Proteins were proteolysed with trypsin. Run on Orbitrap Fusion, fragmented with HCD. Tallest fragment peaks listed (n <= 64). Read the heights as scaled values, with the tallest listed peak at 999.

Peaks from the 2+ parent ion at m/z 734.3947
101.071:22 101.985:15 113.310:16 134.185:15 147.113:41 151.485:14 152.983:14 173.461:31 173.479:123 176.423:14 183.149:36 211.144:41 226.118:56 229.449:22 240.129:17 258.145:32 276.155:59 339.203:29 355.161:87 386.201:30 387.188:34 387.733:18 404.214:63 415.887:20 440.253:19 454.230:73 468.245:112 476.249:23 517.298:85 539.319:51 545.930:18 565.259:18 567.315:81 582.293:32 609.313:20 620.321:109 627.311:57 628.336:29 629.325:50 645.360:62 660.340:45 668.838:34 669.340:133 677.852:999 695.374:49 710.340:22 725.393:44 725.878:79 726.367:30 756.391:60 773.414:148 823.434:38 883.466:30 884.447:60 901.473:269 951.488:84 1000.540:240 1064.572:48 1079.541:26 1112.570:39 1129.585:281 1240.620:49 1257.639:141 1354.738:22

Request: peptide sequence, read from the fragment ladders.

Precursor (2+) at m/z 734.3947: neutral mass 1466.775 Da.

Starting from water plus a proton (19.018), the y series reads from the C-terminus:
y1 147.113: +128.095 = K
y2 276.155: +129.042 = E
y3 404.214: +128.059 = Q
y4 517.298: +113.084 = L/I
y5 645.360: +128.062 = Q
y6 773.414: +128.054 = Q
y7 901.473: +128.059 = Q
y8 1000.540: +99.067 = V
y9 1129.585: +129.045 = E
y10 1257.639: +128.054 = Q
Intact peptide (MH+) less the final y ion: 210.14 = perhaps L/I + P (order unknown)

b ladder as read from the N-terminus, with a proton (1.007) as the base:
b2 211.144: +210.137 = perhaps L/I + P (order unknown)
b3 339.203: +128.059 = Q
b4 468.245: +129.042 = E
b5 567.315: +99.070 = V
b6 695.374: +128.059 = Q
b7 823.434: +128.060 = Q
b8 951.488: +128.054 = Q
b9 1064.572: +113.084 = L/I
Whole peptide (MH+, less water) minus the last b ion: 385.20 = a stretch that the mass alone does not identify

Result: [210.137 Da]QEVQQQLQEK, incomplete where a mass is shown. Leu and Ile weigh the same, so both are written L.

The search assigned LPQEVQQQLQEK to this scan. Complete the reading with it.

- LP: calculated 210.137, observed 210.137
Whole peptide: calculated 1466.773 Da, measured 1466.775.

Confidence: confident, 99%
Fragment annotation:
- 147.113: y1+
- 276.155: y2+
- 404.214: y3+
- 517.298: y4+
- 645.360: y5+
- 773.414: y6+
- 901.473: y7+
- 1000.540: y8+
- 1129.585: y9+
- 1257.639: y10+
- 629.325: y10++
- 677.852: y11++
- 211.144: b2+
- 339.203: b3+
- 468.245: b4+
- 567.315: b5+
- 695.374: b6+
- 823.434: b7+
- 951.488: b8+
- 1064.572: b9+
- 258.145: y2-H2O+
- 386.201: y3-H2O+
- 387.188: y3-NH3+
- 628.336: y5-NH3+
- 756.391: y6-NH3+
- 883.466: y7-H2O+
- 884.447: y7-NH3+
- 1240.620: y10-NH3+
- 620.321: y10-H2O++
- 669.340: y11-NH3++
- 183.149: a2+
- 440.253: a4+
- 539.319: a5+
- 725.393: precursor-H2O++
- 725.878: precursor-NH3++
- 226.118: PQ internal
- 355.161: PQE internal
- 454.230: PQEV internal
- 101.071: immonium Q